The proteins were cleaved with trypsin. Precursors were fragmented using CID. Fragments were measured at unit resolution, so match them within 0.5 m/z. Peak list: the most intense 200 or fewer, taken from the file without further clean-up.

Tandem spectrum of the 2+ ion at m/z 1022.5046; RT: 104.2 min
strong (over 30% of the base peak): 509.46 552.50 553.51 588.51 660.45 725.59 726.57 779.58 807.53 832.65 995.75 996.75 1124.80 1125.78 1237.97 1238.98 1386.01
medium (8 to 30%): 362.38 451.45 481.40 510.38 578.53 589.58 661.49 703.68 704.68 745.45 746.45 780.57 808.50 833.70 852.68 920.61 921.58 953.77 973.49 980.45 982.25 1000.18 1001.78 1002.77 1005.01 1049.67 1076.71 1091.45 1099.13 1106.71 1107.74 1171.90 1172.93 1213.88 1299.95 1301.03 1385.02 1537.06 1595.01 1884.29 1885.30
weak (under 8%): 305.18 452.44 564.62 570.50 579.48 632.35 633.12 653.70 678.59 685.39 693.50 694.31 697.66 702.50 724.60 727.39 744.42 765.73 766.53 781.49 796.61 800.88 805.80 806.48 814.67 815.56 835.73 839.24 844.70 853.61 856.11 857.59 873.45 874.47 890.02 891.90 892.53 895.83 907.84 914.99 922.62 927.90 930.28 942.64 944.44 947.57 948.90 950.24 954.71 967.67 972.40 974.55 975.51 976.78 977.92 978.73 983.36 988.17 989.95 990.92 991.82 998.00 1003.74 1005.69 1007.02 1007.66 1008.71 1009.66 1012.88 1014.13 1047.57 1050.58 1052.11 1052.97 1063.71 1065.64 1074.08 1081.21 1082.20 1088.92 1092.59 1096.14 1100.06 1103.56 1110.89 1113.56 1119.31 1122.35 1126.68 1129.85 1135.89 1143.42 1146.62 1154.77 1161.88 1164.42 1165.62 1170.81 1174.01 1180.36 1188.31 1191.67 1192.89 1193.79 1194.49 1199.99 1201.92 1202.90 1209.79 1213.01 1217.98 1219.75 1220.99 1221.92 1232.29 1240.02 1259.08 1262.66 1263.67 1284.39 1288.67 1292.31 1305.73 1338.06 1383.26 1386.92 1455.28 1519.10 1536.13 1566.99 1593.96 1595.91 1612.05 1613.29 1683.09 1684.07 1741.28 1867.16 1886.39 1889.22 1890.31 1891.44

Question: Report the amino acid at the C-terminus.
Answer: K = lysine.

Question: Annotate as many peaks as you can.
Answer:
451.45,y1 +K(tmtpro)
588.51,y2 +H
703.68,y3 +D
832.65,y4 +E
995.75,y5 +Y
1124.80,y6 +E
1237.97,y7 +L
1385.02,y8 +F
362.38,b1 +(tmtpro)-G
509.46,b2 +F
660.45,b3 +C(triox)
807.53,b4 +F
920.61,b5 +L
1049.67,b6 +E
570.50,y2-18
1106.71,y6-18
1219.75,y7-18
481.40,a2
779.58,a4
452.44,y1 isotope
510.38,b2 isotope
589.58,y2 isotope
661.49,b3 isotope
704.68,y3 isotope
808.50,b4 isotope
833.70,y4 isotope
921.58,b5 isotope
996.75,y5 isotope
1050.58,b6 isotope

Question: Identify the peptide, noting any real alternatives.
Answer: (tmtpro)-GFC(triox)FLEYEDHK(tmtpro) [90%]

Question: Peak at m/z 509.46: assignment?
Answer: m/z 509.46 = b2; the first 2 residues (GF), charge 1+.